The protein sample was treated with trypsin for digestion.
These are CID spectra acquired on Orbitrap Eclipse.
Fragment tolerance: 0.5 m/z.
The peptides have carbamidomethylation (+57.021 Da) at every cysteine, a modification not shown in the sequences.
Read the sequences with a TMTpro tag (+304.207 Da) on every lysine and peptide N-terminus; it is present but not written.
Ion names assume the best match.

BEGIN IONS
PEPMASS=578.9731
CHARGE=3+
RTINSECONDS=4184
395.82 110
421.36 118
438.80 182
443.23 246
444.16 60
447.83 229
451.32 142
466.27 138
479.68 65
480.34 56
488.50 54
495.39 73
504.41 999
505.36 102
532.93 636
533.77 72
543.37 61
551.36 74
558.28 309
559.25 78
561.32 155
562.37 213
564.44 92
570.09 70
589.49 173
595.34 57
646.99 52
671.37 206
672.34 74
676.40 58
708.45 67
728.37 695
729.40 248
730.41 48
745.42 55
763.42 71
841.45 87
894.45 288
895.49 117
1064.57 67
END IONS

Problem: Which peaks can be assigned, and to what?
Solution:
443.23,y4
558.28,y5
671.37,y6
728.37,y7
841.45,y8
421.36,y8^2+
676.40,b3
763.42,b4
894.45,b5
447.83,b5^2+
504.41,b6^2+
1064.57,b7
532.93,b7^2+
589.49,b8^2+
646.99,b9^2+
745.42,b4-H2O
495.39,b6-H2O^2+
444.16,y4 M+1
559.25,y5 M+1
672.34,y6 M+1
729.40,y7 M+1
895.49,b5 M+1

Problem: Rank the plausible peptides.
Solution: ELESMIGIDPGNR
Estimated confidence: 99%

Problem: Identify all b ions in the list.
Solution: b3, b4, b5, b6, b7, b8 and b9.

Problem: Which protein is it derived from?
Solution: D-glutamate cyclase, mitochondrial (DGLUCY, Q7Z3D6), residues 297 to 309.

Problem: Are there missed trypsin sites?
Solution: Count: 0.

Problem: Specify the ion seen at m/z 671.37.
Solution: m/z 671.37, ion y6, the last 6 residues (IDPGNR), charge 1+.